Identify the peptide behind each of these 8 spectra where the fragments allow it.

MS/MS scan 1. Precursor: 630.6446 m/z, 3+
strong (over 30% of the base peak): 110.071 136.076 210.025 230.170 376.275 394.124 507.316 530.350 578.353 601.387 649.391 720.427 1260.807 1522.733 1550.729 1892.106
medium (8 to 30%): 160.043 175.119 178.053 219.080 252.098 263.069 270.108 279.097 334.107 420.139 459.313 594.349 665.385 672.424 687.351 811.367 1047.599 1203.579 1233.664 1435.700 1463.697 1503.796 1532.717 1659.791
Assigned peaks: 687.351 (b4+), 1203.579 (b9+), 1463.697 (b11+), 1550.729 (b12+), 1532.717 (b12-H2O+), 1435.700 (a11+), 1522.733 (a12+), 110.071 (Imm-H), 136.076 (Imm-Y), 230.170 (intact tag)
Peptide matches:
1) [TMT6plex]-NIDDGTSDRPYSHAL (prob. 30%)

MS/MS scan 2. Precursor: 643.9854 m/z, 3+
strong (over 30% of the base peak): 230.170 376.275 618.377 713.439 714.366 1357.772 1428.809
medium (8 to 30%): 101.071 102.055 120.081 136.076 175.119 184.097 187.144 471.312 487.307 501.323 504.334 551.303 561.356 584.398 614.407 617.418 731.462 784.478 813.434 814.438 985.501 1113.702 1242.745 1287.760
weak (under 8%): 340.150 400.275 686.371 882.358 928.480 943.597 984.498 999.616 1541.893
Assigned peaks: 175.119 (y1+), 882.358 (y7+), 501.323 (b3+), 614.407 (b4+), 101.071 (Imm-Q), 102.055 (Imm-E), 120.081 (Imm-F), 136.076 (Imm-Y), 230.170 (intact tag)
Peptide matches:
1) [TMT6plex]-TLGLFDTAGQEDYDR (prob. 55%)

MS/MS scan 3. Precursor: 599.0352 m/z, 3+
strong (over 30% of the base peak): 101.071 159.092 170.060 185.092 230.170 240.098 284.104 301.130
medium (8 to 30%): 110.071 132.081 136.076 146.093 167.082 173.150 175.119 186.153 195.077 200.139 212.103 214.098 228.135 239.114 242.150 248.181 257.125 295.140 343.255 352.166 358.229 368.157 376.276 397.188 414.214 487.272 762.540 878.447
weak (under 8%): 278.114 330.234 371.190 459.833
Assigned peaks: 376.276 (y1+), 358.229 (b1+), 487.272 (b2+), 878.447 (b5+), 330.234 (a1+), 101.071 (Imm-Q), 136.076 (Imm-Y), 230.170 (intact tag)
Peptide matches:
1) [TMT6plex]-QEYLDAIK[TMT6plex]K[TMT6plex] (prob. 55%)

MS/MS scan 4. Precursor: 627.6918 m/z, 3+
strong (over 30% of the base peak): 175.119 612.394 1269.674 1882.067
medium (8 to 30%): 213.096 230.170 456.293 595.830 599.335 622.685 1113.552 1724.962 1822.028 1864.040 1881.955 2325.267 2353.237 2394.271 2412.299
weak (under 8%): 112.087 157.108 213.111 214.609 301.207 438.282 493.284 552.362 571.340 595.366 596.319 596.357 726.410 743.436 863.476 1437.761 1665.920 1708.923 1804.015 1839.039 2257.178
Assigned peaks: 175.119 (y1+), 612.394 (y5+), 301.207 (b1+), 743.436 (b5+), 1269.674 (b10+), 1437.761 (b12+), 157.108 (y1-H2O+), 595.366 (y5-NH3+), 726.410 (b5-NH3+), 438.282 (int(PALR)), 112.087 (Imm-R-NH3), 230.170 (intact tag)
Peptide matches:
1) [TMT6plex]-AATNRPNSIDPALRR (prob. 90%)
Modifications: a TMT 6/10/11-plex tag on the N-terminus | Monoisotopic mass: 1880.0543 Da | Backbone bonds with an ion: 5 of 14 | Protein's organism: Homo sapiens | Cleavage: one end was not made by the enzyme | Stretches of unproven order: A2-R5, P6-D10, P11-A12, L13-R14

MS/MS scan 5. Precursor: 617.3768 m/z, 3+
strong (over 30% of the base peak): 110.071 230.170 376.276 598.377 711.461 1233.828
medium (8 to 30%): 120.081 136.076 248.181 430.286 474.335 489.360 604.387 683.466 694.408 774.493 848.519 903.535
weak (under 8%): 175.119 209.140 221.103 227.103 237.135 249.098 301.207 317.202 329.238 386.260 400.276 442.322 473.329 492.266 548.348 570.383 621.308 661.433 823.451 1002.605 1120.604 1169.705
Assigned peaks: 376.276 (y1+), 489.360 (y2+), 604.387 (y3+), 774.493 (y5+), 903.535 (y6+), 1002.605 (y7+), 317.202 (b1+), 430.286 (b2+), 598.377 (b4+), 711.461 (b5+), 848.519 (b6+), 570.383 (a4+), 683.466 (a5+), 209.140 (int(HV-CO)), 237.135 (int(HV)), 110.071 (Imm-H), 230.170 (intact tag)
Peptide matches:
1) [TMT6plex]-SLPAIHVEGLDIK[TMT6plex] (prob. 99%)
Modifications: a TMT 6/10/11-plex tag on the N-terminus and a TMT 6/10/11-plex tag on K13 | Monoisotopic mass: 1849.1079 Da | Backbone bonds with an ion: 10 of 12 | Protein's organism: Homo sapiens | Cleavage: one end was not made by the enzyme | Stretches of unproven order: P3-A4, G9-L10

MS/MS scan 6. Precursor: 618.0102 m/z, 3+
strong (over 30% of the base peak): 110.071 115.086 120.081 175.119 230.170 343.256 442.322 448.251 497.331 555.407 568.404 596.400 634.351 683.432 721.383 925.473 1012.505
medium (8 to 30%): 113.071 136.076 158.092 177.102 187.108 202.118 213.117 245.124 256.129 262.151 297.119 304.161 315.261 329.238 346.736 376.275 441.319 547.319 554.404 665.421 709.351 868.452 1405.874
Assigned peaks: 175.119 (y1+), 262.151 (y2+), 448.251 (y4+), 547.319 (y5+), 634.351 (y6+), 721.383 (y7+), 868.452 (y8+), 925.473 (y9+), 1012.505 (y10+), 343.256 (b1+), 497.331 (b3+), 596.400 (b4+), 683.432 (b5+), 158.092 (y1-NH3+), 245.124 (y2-NH3+), 665.421 (b5-H2O+), 315.261 (a1+), 568.404 (a4+), 187.108 (int(VS)), 120.081 (Imm-F), 230.170 (intact tag)
Peptide matches:
1) [TMT6plex]-LPGVSRSGFSSVSVSR at M+1 (prob. 90%)
Modifications: a TMT 6/10/11-plex tag on the N-terminus | Monoisotopic mass: 1850.0213 Da | Backbone bonds with an ion: 13 of 15 | Protein's organism: Homo sapiens | Stretches of unproven order: P2-G3, S13-V14

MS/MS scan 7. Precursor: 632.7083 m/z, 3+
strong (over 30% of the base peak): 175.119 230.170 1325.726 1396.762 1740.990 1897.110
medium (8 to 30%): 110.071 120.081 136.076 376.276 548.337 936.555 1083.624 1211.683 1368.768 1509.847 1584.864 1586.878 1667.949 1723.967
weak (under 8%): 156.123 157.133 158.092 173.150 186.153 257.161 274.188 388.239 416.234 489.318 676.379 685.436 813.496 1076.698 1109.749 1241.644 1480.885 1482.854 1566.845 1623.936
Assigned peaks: 175.119 (y1+), 274.188 (y2+), 685.436 (y6+), 813.496 (y7+), 1480.885 (y10+), 416.234 (b2+), 936.555 (b4+), 1083.624 (b5+), 1211.683 (b6+), 1325.726 (b7+), 1396.762 (b8+), 1509.847 (b9+), 158.092 (y1-NH3+), 257.161 (y2-NH3+), 388.239 (a2+), 1368.768 (a8+), 120.081 (Imm-F), 136.076 (Imm-Y), 230.170 (intact tag)
Peptide matches:
1) [TMT6plex]-GEYK[TMT6plex]FQNALLVR (prob. 99%)
Modifications: a TMT 6/10/11-plex tag on the N-terminus and a TMT 6/10/11-plex tag on K4 | Monoisotopic mass: 1895.1035 Da | Backbone bonds with an ion: 9 of 11 | Protein's organism: Homo sapiens | Cleavage: one end was not made by the enzyme | Stretches of unproven order: G1-E2, Y3-K4

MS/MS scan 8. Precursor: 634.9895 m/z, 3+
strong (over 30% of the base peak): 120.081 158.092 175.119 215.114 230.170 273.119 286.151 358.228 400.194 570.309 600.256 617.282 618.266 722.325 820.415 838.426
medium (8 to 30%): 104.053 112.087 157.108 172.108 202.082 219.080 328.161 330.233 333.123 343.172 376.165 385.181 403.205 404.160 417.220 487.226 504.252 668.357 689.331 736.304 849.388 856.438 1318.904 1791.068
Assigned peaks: 175.119 (y1+), 403.205 (y3+), 736.304 (y6+), 849.388 (y7+), 668.357 (b4+), 856.438 (b6+), 157.108 (y1-H2O+), 158.092 (y1-NH3+), 838.426 (b6-H2O+), 104.053 (Imm-M), 112.087 (Imm-R-NH3), 230.170 (intact tag)
Peptide matches:
1) [TMT6plex]-HVSDTSVVLSMDNNR (prob. 90%)
Modifications: a TMT 6/10/11-plex tag on the N-terminus | Monoisotopic mass: 1901.9468 Da | Backbone bonds with an ion: 6 of 14 | Cleavage: one end was not made by the enzyme | Stretches of unproven order: H1-D4, T5-S6, S10-D12

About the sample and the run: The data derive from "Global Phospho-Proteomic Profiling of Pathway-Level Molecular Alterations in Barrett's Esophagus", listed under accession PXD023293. The sample was taken from Homo sapiens. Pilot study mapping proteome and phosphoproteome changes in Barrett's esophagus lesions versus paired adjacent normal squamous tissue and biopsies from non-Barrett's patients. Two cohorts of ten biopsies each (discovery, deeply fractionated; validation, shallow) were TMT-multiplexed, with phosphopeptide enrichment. Proteins were cut into peptides with trypsin. The experiment used Q Exactive HF-X as its mass spectrometer. Fragments with a clear isotope pattern were recalculated as singly charged ions.